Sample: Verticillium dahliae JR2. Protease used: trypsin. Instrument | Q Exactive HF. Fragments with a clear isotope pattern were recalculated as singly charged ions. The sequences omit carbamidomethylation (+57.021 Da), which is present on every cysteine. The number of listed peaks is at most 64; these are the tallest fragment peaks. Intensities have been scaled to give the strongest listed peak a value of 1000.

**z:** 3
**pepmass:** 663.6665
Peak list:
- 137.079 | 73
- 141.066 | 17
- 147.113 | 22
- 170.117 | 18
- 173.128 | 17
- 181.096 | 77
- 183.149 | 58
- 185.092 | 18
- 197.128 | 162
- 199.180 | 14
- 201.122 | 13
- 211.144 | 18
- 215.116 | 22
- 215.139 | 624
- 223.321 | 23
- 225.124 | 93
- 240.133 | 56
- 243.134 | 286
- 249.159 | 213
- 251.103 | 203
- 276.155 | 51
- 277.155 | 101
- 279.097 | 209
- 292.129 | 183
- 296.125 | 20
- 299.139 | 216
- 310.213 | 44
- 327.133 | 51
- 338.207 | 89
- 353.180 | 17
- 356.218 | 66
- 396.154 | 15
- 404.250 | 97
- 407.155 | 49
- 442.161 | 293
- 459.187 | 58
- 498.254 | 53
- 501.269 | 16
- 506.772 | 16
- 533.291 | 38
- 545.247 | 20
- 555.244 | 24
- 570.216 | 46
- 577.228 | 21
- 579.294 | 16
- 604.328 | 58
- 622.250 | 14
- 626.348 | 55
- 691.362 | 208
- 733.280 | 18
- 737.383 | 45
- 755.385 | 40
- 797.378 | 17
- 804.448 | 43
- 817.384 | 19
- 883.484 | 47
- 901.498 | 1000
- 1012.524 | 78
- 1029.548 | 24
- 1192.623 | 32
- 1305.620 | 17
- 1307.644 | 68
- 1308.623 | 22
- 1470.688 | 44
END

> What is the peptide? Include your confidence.
1. ELLYYDYQPLSAEKEK	almost certain

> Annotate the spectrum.
147.113 y1; 173.128 LS-CO internal; 183.149 PL-CO internal; 201.122 LS internal; 211.144 PL internal; 215.139 a2; 225.124 b2-H2O; 243.134 b2; 249.159 LY-CO internal; 251.103 YD-CO internal; 276.155 y2; 277.155 LY internal; 279.097 YD internal; 292.129 YQ internal; 299.139 YY-CO internal; 327.133 YY internal; 338.207 b3-H2O; 356.218 b3; 404.250 y3; 407.155 DYQ internal; 442.161 YYD internal; 498.254 PLSAE internal; 501.269 b4-H2O; 506.772 y9-NH3++; 533.291 y4; 555.244 LYYD internal; 570.216 YDYQ internal; 604.328 y5; 626.348 PLSAEK internal; 691.362 y6; 797.378 b6; 804.448 y7; 817.384 y13++; 883.484 y8-H2O; 901.498 y8; 1012.524 y9-NH3; 1029.548 y9; 1192.623 y10; 1307.644 y11

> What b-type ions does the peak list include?
b2, b3 and b6.

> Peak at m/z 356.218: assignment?
mz=356.218; ion=b3; description=the first 3 residues (ELL), charge 1+